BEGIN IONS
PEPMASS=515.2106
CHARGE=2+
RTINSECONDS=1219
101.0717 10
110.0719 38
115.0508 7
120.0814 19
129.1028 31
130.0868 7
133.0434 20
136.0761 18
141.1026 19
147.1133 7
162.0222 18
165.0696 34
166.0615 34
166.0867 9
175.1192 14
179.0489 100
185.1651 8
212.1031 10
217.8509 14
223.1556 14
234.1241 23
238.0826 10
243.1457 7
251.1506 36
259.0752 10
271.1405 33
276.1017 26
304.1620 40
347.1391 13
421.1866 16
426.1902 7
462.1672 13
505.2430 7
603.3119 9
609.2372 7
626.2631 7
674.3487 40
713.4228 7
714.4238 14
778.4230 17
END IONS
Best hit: M[+15.9949]QADFK[+114.0429]C[+57.0215] - 0.99
PTMs: oxidation on M1, a diglycine remnant of ubiquitin on K6 and carbamidomethylation on C7; Formula: C41H64N12O15S2; Matched intensity: 33%; Cleavages seen: 5 of 6; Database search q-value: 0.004; Protein: CD63 antigen (CD63, P08962); Position in protein: 139-145; Residues whose order the peaks leave open: M1-Q2
Peaks accounted for:
y1 +C[+57.0215]	179.0489
y2 +K[+114.0429]	421.1866
b2 +M[+15.9949]Q	276.1017
b3 +A	347.1391
b4 +D	462.1672
b5 +F	609.2372
b6^2 +K[+114.0429]	426.1902
b2-CH4SO	212.1031
b2-NH3	259.0752
DFK[+114.0429] internal	505.2430
imm(Q)	101.0717
imm(F)	120.0814
imm(C(cam))	133.0434

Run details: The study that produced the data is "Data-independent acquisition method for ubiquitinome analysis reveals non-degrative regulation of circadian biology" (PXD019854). Source species: Homo sapiens. The study develops a data-independent acquisition workflow for antibody-enriched diGly (ubiquitin remnant) peptides and applies it to TNF signaling and the circadian ubiquitinome in human cell lines. The digestion used trypsin. MS/MS on Q Exactive, fragmentation by HCD.